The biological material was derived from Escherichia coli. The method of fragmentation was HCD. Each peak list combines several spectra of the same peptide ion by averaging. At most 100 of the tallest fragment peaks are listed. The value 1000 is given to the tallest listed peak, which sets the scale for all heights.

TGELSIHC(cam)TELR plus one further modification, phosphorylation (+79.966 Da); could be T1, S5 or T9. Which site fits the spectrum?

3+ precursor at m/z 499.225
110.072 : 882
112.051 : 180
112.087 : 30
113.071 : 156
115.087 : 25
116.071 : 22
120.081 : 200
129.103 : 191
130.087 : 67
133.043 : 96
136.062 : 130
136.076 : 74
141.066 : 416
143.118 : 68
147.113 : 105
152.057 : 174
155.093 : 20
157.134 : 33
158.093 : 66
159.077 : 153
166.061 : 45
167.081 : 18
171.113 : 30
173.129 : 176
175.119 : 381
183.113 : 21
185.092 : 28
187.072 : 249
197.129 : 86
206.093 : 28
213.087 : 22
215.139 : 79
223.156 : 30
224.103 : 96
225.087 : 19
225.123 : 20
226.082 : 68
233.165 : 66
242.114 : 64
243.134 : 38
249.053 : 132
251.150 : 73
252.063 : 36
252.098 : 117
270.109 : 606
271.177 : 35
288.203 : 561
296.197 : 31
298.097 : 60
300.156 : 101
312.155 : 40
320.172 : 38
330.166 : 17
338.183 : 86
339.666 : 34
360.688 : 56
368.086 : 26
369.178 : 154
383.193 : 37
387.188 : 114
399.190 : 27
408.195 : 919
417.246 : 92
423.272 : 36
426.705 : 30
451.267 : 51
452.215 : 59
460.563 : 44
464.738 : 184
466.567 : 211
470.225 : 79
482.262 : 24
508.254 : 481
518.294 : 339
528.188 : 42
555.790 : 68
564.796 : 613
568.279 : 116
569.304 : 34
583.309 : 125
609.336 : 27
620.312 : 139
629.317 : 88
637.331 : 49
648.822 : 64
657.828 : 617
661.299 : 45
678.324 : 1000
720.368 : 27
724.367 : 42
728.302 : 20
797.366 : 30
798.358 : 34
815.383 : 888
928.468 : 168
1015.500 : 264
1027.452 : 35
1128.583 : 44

y8++ at 508.254, y9++ at 564.796 and y11++ at 657.828 can be explained by T1 but not by S5. The site that agrees with y6++ at 408.195, y5 at 678.324 and y6 at 815.383 is T1 and not T9. The modification is on T1: T(ph)GELSIHC(cam)TELR.

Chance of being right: 99%
Assignments: 110.07 [H immonium]; 112.09 [R-NH3 immonium]; 133.04 [C(cam) immonium]; 141.07 [b2-H3PO4]; 158.09 [y1-NH3]; 159.08 [int GE-CO]; 175.12 [y1]; 187.07 [int GE]; 215.14 [int EL-CO]; 223.16 [int IH-CO]; 225.12 [int EL-H2O]; 243.13 [int EL]; 251.15 [int IH]; 270.11 [b3-H3PO4]; 271.18 [y2-NH3]; 288.20 [y2]; 298.10 [int HC(cam)]; 300.16 [int GEL]; 312.16 [int ELS-H2O]; 320.17 [int SIH-H2O]; 330.17 [int ELS]; 338.18 [int SIH]; 339.67 [y5++]; 360.69 [b7-H3PO4++]; 368.09 [b3]; 383.19 [b4-H3PO4]; 387.19 [int GELS]; 399.19 [y6-H2O++]; 408.20 [y6++]; 417.25 [y3]; 451.27 [int LSIH]; 464.74 [y7++]; 466.57 [precursor-H3PO4+++]; 470.23 [b5-H3PO4]; 508.25 [y8++]; 518.29 [y4]; 528.19 [int HC(cam)TE]; 555.79 [y9-H2O++]; 564.80 [y9++]; 583.31 [b6-H3PO4]; 620.31 [y10-H2O++]; 629.32 [y10++]; 648.82 [y11-H2O++]; 657.83 [y11++]; 678.32 [y5]; 720.37 [b7-H3PO4]; 797.37 [y6-H2O]; 798.36 [y6-NH3]; 815.38 [y6]; 928.47 [y7]; 1015.50 [y8]; 1128.58 [y9]